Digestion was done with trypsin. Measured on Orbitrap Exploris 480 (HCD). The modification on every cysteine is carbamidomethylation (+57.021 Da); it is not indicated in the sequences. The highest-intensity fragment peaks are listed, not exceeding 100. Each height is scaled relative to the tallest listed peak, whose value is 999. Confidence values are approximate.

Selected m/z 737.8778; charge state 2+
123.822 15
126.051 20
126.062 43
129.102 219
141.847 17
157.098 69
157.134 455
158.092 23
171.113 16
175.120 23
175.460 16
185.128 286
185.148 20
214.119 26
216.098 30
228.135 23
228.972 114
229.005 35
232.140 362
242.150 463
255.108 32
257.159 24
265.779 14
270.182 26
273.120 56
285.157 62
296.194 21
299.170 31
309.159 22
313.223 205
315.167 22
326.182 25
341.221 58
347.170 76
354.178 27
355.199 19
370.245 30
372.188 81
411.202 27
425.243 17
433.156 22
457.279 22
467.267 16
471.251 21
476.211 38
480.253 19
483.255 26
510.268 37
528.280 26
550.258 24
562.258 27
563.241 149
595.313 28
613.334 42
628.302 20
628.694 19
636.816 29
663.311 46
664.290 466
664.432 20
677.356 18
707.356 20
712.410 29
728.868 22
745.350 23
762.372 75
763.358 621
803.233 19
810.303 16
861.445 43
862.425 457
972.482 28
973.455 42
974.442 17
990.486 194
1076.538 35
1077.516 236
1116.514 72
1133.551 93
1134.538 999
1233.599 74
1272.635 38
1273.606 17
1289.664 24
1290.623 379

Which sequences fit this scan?
AIGVGSQVVTSQ[+0.9840]DGR
Confidence: very high, 99%
Other possibilities: nothing close

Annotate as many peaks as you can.
ion	m/z
y(11)	1134.538
y(7)	763.358
y(6)	664.290
b(3)	242.150
y(8)	862.425
a(2)	157.134
y(13)	1290.623
y(2)	232.140
b(2)	185.128
y(10)	1077.516
internal GV-CO	129.102
a(4)	313.223
y(9)	990.486
y(5)	563.241
internal VGSQ	372.188
y(3)	347.170
y(12)	1233.599
internal GV	157.098
b(4)	341.221
internal GSQ	273.120
b(7)	613.334
y(9)-NH3	973.455
y(4)	476.211
internal GSQ-H2O	255.108
internal SQ	216.098
y(13)-H2O(2+)	636.816
y(9)-H2O	972.482
internal GVG	214.119
internal IGV	270.182
y(1)-NH3	158.092
internal QV	228.135
y(7)-H2O	745.350
y(1)	175.120
prec-H2O(2+)	728.868
internal SQV	315.167
internal TSQ[+0.9840]D	433.156
y(13)-NH3	1273.606
internal IG	171.113

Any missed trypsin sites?
Count: 0.

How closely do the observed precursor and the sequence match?
The calculated m/z comes out at 737.8784, for an error of -0.9 ppm.

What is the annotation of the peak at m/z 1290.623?
The ion observed at m/z 1290.623 is y(13). It represents the last 13 residues (GVGSQVVTSQDGR), charge 1+.